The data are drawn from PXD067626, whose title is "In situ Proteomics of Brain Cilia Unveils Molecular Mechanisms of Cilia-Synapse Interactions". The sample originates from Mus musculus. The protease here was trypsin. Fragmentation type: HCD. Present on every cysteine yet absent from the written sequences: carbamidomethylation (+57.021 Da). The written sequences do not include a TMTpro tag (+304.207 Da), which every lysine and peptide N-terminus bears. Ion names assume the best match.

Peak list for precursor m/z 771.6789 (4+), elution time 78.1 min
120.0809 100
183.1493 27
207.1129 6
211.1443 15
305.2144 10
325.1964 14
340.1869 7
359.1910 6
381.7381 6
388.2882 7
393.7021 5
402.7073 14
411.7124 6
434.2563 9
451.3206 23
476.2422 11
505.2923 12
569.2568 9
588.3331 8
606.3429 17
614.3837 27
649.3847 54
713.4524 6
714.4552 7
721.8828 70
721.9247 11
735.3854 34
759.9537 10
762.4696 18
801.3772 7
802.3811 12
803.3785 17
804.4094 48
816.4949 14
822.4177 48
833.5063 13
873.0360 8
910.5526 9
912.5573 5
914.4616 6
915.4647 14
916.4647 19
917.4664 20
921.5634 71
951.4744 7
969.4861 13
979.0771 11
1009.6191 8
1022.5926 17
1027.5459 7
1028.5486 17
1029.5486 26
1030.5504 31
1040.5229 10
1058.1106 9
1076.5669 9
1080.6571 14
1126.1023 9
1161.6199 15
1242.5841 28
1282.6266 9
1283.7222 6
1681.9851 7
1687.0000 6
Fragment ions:
451.32: y1
649.38: y3
325.20: y3^2
762.47: y4
381.74: y4^2
833.51: y5
759.95: y11^2
816.49: y12^2
873.04: y13^2
921.56: y14^2
979.08: y15^2
1022.59: y16^2
1058.11: y17^2
434.26: b1
505.29: b2
606.34: b3
735.39: b4
822.42: b5
969.49: b6
1040.52: b7
1242.58: b9
1076.57: b17^2
1126.10: b18^2
1161.62: b19^2
912.56: y14-H2O^2
588.33: b3-H2O
804.41: b5-H2O
951.47: b6-H2O
183.15: int(PI-CO)
211.14: int(PI)
120.08: imm F
305.21: intact tag
First choice: EATESFASDPILYRPVAVALDT(-18.01)K
Assignment confidence: low, 60%
Other contenders: EATESFASDPILYRPVAVALD(-18.01)TK (very low, 30%)
The doubt is over which residue is modified.
Taxon: Mus musculus
Precursor neutral mass: 3082.686 Da